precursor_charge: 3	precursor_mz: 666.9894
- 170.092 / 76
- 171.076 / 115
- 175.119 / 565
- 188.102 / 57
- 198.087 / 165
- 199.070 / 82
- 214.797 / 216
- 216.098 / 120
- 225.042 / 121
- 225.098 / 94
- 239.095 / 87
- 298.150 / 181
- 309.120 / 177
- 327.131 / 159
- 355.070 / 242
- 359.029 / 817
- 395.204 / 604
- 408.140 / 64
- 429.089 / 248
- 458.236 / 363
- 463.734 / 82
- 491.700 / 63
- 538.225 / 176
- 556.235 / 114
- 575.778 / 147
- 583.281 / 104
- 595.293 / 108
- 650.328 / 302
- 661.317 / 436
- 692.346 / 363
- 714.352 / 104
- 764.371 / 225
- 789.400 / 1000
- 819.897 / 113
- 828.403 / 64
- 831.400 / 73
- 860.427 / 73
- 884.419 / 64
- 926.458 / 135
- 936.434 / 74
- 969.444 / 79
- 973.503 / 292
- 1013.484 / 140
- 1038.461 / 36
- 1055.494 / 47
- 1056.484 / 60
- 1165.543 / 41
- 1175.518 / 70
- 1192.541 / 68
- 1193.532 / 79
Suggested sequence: QSQQTLYHSHPPHPADR
Probability: 99%
Other contenders: n/a
Modifications: none | Elemental formula: C86H127N29O27 | Precursor mass error: +0.4 ppm | Cleavages seen: 12 of 16 | Species: Mus musculus | Order not shown by the fragments: Q1-S2, T5-Y7, A15-D16
Annotated peaks:
y1+: 175.119
a2+: 188.102
b2-H2O+: 198.087
b2-NH3+: 199.070
b2+: 216.098
int. HS: 225.098
y5++: 298.150
b3-NH3+: 327.131
y7++: 395.204
y4+: 458.236
y8++: 463.734
b5-NH3+: 556.235
y10++: 575.778
y5+: 595.293
parent-NH3+++: 661.317
y6+: 692.346
y13++: 764.371
y7+: 789.400
b14++: 819.897
y14++: 828.403
b7-H2O+: 831.400
y8+: 926.458
b8-NH3+: 969.444
y9+: 1013.484
b9-H2O+: 1055.494
b10-H2O+: 1192.541
b10-NH3+: 1193.532

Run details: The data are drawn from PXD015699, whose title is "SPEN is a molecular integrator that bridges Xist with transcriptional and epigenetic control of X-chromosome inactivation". This sample is of Mus musculus origin. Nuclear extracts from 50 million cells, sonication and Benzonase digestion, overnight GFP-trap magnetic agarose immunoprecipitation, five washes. Recorded for this sample: material: nuclear extract; extract: GFP-trap immunoprecipitate. The proteins had been digested by trypsin. Instrument used: Q Exactive HF-X. Fragmentation used: HCD.